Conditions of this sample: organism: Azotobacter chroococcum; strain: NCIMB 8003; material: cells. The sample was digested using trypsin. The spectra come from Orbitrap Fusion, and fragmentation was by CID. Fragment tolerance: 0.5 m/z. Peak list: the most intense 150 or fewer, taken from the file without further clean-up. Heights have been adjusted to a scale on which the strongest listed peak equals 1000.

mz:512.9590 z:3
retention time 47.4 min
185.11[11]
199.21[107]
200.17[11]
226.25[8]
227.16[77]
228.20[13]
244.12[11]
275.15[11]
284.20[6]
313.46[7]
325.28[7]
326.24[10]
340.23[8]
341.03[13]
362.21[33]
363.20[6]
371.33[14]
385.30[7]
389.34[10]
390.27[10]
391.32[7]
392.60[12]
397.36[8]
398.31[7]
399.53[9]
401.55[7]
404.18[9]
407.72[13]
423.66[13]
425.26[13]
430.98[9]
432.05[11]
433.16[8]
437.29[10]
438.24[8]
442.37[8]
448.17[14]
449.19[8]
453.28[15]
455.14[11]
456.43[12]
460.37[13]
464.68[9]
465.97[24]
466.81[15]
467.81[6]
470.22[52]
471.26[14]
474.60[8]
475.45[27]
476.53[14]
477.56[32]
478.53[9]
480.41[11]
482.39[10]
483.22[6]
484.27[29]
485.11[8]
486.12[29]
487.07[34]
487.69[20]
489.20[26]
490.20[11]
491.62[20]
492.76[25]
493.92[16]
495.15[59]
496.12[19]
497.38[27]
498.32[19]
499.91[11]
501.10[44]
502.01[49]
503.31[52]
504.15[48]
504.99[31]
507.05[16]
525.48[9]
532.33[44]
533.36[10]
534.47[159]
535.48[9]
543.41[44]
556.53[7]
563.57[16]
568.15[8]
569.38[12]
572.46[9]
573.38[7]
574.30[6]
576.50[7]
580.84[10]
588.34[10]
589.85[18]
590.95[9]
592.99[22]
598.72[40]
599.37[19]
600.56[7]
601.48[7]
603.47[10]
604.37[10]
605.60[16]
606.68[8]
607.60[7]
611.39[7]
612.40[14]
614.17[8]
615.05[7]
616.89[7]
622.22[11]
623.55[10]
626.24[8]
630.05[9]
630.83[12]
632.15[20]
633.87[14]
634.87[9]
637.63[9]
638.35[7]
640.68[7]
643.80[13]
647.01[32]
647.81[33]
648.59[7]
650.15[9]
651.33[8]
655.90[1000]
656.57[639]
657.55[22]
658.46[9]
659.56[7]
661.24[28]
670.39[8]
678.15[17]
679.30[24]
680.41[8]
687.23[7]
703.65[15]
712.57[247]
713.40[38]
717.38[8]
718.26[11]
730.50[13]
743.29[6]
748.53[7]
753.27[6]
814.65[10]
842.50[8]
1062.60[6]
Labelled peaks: {"362.21": "y4", "532.33": "y6 +GI", "679.30": "y7 +F", "534.47": "y10(2+) +PYK", "598.72": "y11(2+) +E", "655.90": "y12(2+) +N", "712.57": "y13(2+) +I", "227.16": "b2 +II", "470.22": "b4 +NE", "503.31": "b8(2+)", "199.21": "a2", "363.20": "y4 isotope", "471.26": "b4 isotope", "533.36": "y6 isotope", "680.41": "y7 isotope"}
Shortlist:
1) IINEPYKFGISAGK [99%]
Modifications: none
Molecular formula: C72H113N17O20
Error: +13.3 ppm
Intensity explained: 43%
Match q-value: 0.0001